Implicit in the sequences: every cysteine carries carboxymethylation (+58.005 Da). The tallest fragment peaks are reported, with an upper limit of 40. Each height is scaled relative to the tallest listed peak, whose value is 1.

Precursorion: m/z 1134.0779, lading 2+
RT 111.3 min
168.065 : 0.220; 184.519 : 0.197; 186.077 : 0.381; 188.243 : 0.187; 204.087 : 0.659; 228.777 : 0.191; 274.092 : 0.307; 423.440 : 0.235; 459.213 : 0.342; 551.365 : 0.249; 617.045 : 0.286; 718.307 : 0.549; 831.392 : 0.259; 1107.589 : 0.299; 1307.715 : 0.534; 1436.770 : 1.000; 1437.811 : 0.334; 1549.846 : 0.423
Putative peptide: TDLEMQIESLNEELAYLKK
Assignment confidence: 90%
Mods: none
Monoisotopic mass: 2266.1403 Da
Intensity explained: 55%
Residues whose order the peaks leave open: T1-E4, M5-Q6, S9-L10, N11-A15, Y16-K19
Peak assignments: {"y4": 551.365, "y9": 1107.589, "y11": 1307.715, "y12": 1436.770, "y13": 1549.846, "b4": 459.213, "b6": 718.307, "b7": 831.392}

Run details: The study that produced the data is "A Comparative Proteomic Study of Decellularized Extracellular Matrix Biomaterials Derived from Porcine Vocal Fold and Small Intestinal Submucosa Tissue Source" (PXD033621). Sample origin: Sus scrofa. Recorded for this sample: material: vocal fold; treatment: decellularized. The peptides result from digestion with trypsin. Instrument for these spectra: Orbitrap Fusion.